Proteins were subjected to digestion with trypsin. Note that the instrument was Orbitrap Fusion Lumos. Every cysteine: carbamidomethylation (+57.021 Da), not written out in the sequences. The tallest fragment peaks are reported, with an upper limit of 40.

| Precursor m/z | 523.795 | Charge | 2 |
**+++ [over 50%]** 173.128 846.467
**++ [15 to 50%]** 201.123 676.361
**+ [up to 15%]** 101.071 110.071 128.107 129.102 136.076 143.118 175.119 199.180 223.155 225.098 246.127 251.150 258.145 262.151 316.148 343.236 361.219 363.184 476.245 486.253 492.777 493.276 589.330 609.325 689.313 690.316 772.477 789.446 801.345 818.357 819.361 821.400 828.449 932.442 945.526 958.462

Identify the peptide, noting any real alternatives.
{"TVGLSLDVSR": "99%"}

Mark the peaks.
846.467 y8
173.128 a2
676.361 y6
201.123 b2
258.145 b3
361.219 y3
789.446 y7
589.330 y5
476.245 y4
828.449 y8-H2O
175.119 y1
262.151 y2
316.148 internal-SLD

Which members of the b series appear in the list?
b2 and b3.

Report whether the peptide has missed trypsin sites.
No, none.